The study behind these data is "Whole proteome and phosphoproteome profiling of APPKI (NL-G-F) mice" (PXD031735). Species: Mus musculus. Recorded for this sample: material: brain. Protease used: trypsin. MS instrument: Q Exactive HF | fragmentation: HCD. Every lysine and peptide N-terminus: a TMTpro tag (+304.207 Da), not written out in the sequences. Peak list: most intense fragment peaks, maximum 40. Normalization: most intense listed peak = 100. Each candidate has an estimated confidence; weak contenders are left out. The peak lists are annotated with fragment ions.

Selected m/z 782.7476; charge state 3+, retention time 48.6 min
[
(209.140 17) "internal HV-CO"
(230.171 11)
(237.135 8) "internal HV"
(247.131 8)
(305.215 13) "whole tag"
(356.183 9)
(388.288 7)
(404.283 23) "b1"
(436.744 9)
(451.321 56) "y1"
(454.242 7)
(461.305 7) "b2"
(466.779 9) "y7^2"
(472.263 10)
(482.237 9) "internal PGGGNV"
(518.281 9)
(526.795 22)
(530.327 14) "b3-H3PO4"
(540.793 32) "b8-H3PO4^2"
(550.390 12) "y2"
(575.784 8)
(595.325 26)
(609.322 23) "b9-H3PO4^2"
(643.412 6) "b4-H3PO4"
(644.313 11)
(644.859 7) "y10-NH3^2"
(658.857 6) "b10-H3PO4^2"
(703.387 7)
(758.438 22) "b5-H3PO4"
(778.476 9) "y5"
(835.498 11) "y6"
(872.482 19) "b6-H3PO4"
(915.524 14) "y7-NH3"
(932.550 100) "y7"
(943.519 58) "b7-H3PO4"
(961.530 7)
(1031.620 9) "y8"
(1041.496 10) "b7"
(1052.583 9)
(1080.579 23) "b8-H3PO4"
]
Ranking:
* VGS[Phospho]LDNAHHVPGGGNVK (99%)
Elemental formula: C86[13C]14H163N26[15N]4O32P; Monoisotopic mass: 2345.2138 Da; Error: +3.0 ppm; Matched intensity: 76%; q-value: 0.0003; Protein: Microtubule-associated protein 2 (Map2, P20357); Position in protein: 1741-1757; Organism: Mus musculus; Residues whose order the peaks leave open: S3-A7, G13-N15